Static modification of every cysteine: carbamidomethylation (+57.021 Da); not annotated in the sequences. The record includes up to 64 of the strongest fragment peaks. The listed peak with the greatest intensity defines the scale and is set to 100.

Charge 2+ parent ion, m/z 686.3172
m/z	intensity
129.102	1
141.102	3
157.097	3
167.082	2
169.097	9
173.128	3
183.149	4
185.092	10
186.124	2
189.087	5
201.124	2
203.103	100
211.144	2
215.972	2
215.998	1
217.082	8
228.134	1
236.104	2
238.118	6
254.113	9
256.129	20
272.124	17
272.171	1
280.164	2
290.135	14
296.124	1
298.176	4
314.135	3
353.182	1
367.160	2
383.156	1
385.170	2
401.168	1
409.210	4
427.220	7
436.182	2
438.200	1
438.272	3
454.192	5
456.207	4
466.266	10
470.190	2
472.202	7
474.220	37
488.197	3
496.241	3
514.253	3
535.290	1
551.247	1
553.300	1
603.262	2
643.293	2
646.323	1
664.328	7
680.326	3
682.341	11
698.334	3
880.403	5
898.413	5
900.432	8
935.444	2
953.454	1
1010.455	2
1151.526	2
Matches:
* SEPASPISEPSSPS [99%]
Formula: C57H90N14O25; Theoretical neutral mass: 1370.6202 Da; Share of listed intensity explained: 85%; Backbone bonds with an ion: 9 of 13; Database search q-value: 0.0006; Protein: Uncharacterized protein (LOC100827723, I1IQE0); Residues: 84-97; Organism: Brachypodium distachyon; Peptide ends: one end was not made by the enzyme
Labelled peaks:
mz,ion
141.10,int PA-CO
169.10,int PA
173.13,int IS-CO
183.15,int PI-CO
185.09,y2-H2O
189.09,a2
201.12,int IS
203.10,y2
211.14,int PI
217.08,b2
238.12,int PAS-H2O
256.13,int PAS
272.12,y3-H2O
280.16,int SPI-H2O
290.14,y3
296.12,b3-H2O
298.18,int SPI
314.14,b3
353.18,int PASP
367.16,b4-H2O
385.17,b4
401.17,int SEPS
427.22,int PISE
454.19,b5-H2O
456.21,y5-H2O
466.27,int PASPI
472.20,b5
474.22,y5
551.25,b6-H2O
553.30,int PASPIS
603.26,y6
664.33,b7-H2O
682.34,b7
880.40,b9-H2O
898.41,b9
900.43,y9
1151.53,b12-H2O

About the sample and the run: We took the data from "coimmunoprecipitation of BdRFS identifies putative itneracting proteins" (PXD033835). Origin (species): Brachypodium distachyon. Experimental condition: material: leaf; health: healthy; extract: co-immunoprecipitation eluate, in-gel trypsin digest. Enzyme used for proteolysis: trypsin. The instrument used was Q Exactive HF. Fragments with a clear isotope pattern were recalculated as singly charged ions.